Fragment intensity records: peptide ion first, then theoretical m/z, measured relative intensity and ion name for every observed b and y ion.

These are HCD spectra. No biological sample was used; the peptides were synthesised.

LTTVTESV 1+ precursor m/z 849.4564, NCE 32
118.086 | 19 "y1"
205.118 | 100 "y2"
215.139 | 76 "b2"
316.187 | 67 "b3"
334.161 | 14 "y3"
415.255 | 33 "b4"
435.209 | 43 "y4"
516.303 | 48 "b5"
645.345 | 43 "b6"
732.377 | 67 "b7"

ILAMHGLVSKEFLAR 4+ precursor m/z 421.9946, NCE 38
175.119 | 46 "y1"
227.175 | 7 "b2"
246.156 | 31 "y2"
253.658 | 1 "y4++"
298.213 | 1 "b3"
359.240 | 38 "y3"
382.227 | 5 "y6++"
419.575 | 7 "y11+++"
425.743 | 7 "y7++"
463.255 | 1 "y12+++"
475.277 | 5 "y8++"
506.309 | 100 "y4"
531.819 | 2 "y9++"
560.330 | 9 "y10++"
623.333 | 13 "b6"
628.859 | 19 "y11++"
635.351 | 90 "y5"
729.898 | 1 "y13++"
763.446 | 16 "y6"
850.478 | 38 "y7"
949.547 | 18 "y8"
1062.631 | 7 "y9"
1119.652 | 25 "y10"

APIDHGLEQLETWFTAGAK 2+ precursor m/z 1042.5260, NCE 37
147.113 | 61 "y1"
169.097 | 53 "b2"
218.150 | 35 "y2"
275.171 | 100 "y3"
282.181 | 12 "b3"
346.208 | 75 "y4"
397.208 | 25 "b4"
447.256 | 68 "y5"
534.267 | 33 "b5"
537.783 | 13 "b10++"
591.289 | 37 "b6"
594.325 | 50 "y6"
602.304 | 22 "b11++"
704.373 | 33 "b7"
780.404 | 28 "y7"
833.415 | 22 "b8"
881.452 | 27 "y8"
961.474 | 50 "b9"
1010.494 | 12 "y9"
1074.558 | 28 "b10"
1203.600 | 31 "b11"
1304.648 | 23 "b12"
1490.727 | 15 "b13"
1550.785 | 12 "y14"

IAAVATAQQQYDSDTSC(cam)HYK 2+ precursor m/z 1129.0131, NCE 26
185.128 | 14 "b2"
256.166 | 64 "b3"
355.234 | 36 "b4"
426.271 | 24 "b5"
598.356 | 31 "b7"
795.345 | 19 "y6"
854.473 | 29 "b9"
910.372 | 24 "y7"
916.381 | 26 "y15++"
951.900 | 56 "y16++"
982.532 | 25 "b10"
997.404 | 80 "y8"
1001.434 | 58 "y17++"
1036.953 | 100 "y18++"
1072.471 | 24 "y19++"
1112.431 | 83 "y9"
1275.495 | 51 "y10"
1403.553 | 79 "y11"
1531.612 | 32 "y12"
1659.670 | 64 "y13"

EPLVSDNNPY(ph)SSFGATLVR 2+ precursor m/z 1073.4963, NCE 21
175.119 | 22 "y1"
274.187 | 8 "y2"
387.271 | 12 "y3"
439.255 | 13 "b4"
488.319 | 21 "y4"
559.356 | 4 "y5"
616.378 | 28 "y6"
641.314 | 5 "b6"
755.357 | 4 "b7"
763.446 | 13 "y7"
850.478 | 4 "y8"
854.372 | 34 "y15++"
869.400 | 30 "b8"
903.907 | 19 "y16++"
937.510 | 13 "y9"
960.449 | 10 "y17++"
1277.593 | 100 "y11"
1391.635 | 17 "y12"
1505.678 | 13 "y13"
1620.705 | 5 "y14"
1707.737 | 25 "y15"

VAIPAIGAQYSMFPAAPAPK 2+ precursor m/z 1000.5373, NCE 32
147.113 | 7 "y1"
171.113 | 28 "b2"
244.166 | 63 "y2"
284.197 | 11 "b3"
315.203 | 7 "y3"
381.250 | 11 "b4"
412.255 | 78 "y4"
452.287 | 41 "b5"
483.293 | 22 "y5"
554.330 | 4 "y6"
565.371 | 7 "b6"
651.382 | 100 "y7"
693.429 | 2 "b8"
774.898 | 4 "y15++"
798.451 | 30 "y8"
858.943 | 48 "y17++"
915.485 | 4 "y18++"
929.491 | 17 "y9"
1016.523 | 46 "y10"
1179.587 | 46 "y11"
1307.645 | 24 "y12"
1378.682 | 17 "y13"
1435.704 | 63 "y14"
1548.788 | 11 "y15"
1619.825 | 7 "y16"
1716.878 | 22 "y17"

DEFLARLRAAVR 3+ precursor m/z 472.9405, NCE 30
175.119 | 57 "y1"
245.077 | 100 "b2"
286.685 | 10 "y5++"
343.227 | 24 "y6++"
392.145 | 29 "b3"
416.262 | 33 "y4"
456.796 | 24 "y8++"
501.280 | 29 "b8++"
513.338 | 29 "y9++"
572.317 | 24 "b10++"
586.872 | 29 "y10++"
621.851 | 43 "b11++"

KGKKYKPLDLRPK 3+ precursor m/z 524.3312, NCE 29
186.124 | 6 "b2"
244.166 | 5 "y2"
257.179 | 3 "y4++"
314.219 | 8 "b3"
367.240 | 34 "b6++"
400.267 | 3 "y3"
415.766 | 12 "b7++"
419.761 | 100 "y7++"
442.314 | 7 "b4"
472.308 | 28 "b8++"
483.808 | 5 "y8++"
513.351 | 32 "y4"
529.821 | 34 "b9++"
565.340 | 6 "y9++"
586.364 | 3 "b10++"
605.377 | 12 "b5"
628.378 | 25 "y5"
629.388 | 19 "y10++"
664.414 | 6 "b11++"
693.435 | 7 "y11++"
712.940 | 1 "b12++"
721.946 | 72 "y12++"
733.472 | 24 "b6"
741.462 | 10 "y6"
838.515 | 25 "y7"
966.609 | 1 "y8"
1129.673 | 1 "y9"